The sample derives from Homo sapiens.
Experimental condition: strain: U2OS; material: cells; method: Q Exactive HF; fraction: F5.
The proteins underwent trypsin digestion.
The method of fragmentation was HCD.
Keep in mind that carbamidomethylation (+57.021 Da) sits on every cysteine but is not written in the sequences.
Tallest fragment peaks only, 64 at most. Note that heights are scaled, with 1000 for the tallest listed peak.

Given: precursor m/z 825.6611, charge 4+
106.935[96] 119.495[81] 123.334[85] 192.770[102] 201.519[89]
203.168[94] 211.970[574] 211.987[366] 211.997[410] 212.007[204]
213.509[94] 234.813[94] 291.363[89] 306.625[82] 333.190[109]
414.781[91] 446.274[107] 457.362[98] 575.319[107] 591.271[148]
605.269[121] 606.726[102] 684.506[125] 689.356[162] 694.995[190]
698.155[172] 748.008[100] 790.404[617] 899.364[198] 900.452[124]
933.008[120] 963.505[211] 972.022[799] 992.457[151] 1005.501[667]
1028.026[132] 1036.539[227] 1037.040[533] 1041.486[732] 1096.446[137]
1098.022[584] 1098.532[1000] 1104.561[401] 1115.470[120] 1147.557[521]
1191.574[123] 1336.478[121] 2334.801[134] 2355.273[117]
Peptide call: STQEHQGMAGSLEGTTRPNVLVSQTNELASR with an M+1 precursor
Conf.: 0.90
Intensity explained: 64%
Bond coverage: 12 of 30
Protein: Transcription factor 20 (TCF20, Q9UGU0)
Taxon: Homo sapiens
Measured neutral mass: 3298.615 Da (M+1 peak)
Matched peaks:
106.935[96][unknown] 119.495[81][unknown] 123.334[85][unknown] 192.770[102][unknown] 201.519[89][unknown]
203.168[94][unknown] 211.970[574][unknown] 211.987[366][unknown] 211.997[410][unknown] 212.007[204][unknown]
213.509[94][unknown] 234.813[94][unknown] 291.363[89][unknown] 306.625[82][unknown] 333.190[109][y3]
414.781[91][unknown] 446.274[107][y4] 457.362[98][unknown] 575.319[107][y5] 591.271[148][b17+++]
605.269[121][b12-H2O++] 606.726[102][unknown] 684.506[125][unknown] 689.356[162][y6] 694.995[190][unknown]
698.155[172][unknown] 748.008[100][unknown] 790.404[617][y7] 899.364[198][b8] 900.452[124][y8-H2O]
933.008[120][unknown] 963.505[211][y18-NH3++] 972.022[799][y18++] 992.457[151][unknown] 1005.501[667][y9]
1028.026[132][y19-NH3++] 1036.539[227][y19++] 1037.040[533][y19++ iso1] 1041.486[732][b20++] 1096.446[137][b11-H2O]
1098.022[584][b21++] 1098.532[1000][b21++ iso1] 1104.561[401][y10] 1115.470[120][unknown] 1147.557[521][b22++]
1191.574[123][unknown] 1336.478[121][unknown] 2334.801[134][unknown] 2355.273[117][unknown]